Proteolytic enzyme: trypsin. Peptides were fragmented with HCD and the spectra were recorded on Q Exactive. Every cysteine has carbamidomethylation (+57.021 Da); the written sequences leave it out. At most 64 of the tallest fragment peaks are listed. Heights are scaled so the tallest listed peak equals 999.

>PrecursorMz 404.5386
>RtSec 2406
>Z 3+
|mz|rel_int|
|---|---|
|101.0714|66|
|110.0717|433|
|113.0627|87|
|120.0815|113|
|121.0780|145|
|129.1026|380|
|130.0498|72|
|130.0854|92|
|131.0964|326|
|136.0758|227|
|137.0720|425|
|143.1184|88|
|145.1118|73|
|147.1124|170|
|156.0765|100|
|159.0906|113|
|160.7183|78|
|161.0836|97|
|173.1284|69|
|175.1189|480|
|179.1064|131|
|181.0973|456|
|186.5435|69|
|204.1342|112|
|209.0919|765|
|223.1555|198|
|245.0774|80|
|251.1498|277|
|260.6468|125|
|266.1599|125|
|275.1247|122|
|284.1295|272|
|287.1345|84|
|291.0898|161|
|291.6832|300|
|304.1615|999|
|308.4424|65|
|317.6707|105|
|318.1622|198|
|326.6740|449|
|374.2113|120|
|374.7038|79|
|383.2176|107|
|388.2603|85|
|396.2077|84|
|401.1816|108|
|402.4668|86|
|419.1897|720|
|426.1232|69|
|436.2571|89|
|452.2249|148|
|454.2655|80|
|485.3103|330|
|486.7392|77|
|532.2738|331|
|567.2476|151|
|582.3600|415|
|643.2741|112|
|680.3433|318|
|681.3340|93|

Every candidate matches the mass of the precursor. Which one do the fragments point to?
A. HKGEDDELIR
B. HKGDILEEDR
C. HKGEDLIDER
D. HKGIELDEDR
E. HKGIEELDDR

The answer is HKGEDLIDER, option C. A count of matched b and y ions gives 5 for A, 3 for B, 9 for C, 3 for D and 2 for E.

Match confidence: 99%
Identified fragments:
y2	304.16
y3	419.19
y1	175.12
H immonium	110.07
y4	532.27
b6	680.34
b5^2+	284.13
b5	567.25
b4	452.22
b2	266.16
b5-H2O^2+	275.12
y3-H2O	401.18
y2-NH3	287.13